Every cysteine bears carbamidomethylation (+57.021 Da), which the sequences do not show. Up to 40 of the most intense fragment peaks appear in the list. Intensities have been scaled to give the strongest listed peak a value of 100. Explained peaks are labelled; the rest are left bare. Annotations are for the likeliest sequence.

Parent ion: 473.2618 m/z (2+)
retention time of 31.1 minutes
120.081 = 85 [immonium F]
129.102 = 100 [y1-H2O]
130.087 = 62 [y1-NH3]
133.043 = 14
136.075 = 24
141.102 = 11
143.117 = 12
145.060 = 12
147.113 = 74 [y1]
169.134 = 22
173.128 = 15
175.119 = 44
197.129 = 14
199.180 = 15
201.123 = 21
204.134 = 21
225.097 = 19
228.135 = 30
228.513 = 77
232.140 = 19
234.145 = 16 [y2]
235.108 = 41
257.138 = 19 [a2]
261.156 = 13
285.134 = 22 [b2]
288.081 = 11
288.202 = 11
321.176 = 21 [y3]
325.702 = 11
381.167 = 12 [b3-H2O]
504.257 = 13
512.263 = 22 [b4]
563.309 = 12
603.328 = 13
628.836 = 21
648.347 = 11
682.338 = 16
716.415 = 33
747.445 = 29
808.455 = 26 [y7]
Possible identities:
  HFNLLSSK - 0.99
Bonds covered: 6 of 7
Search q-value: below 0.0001
Taxon: Homo sapiens
Observed mass: 944.509 Da
Residues the ladder does not order: N3-L4

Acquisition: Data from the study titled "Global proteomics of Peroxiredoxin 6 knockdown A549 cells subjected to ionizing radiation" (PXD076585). Sample source (organism): Homo sapiens. Conditions of this sample: strain: A549; material: cells. The protease used was trypsin. Acquired on Orbitrap Exploris 480 with HCD.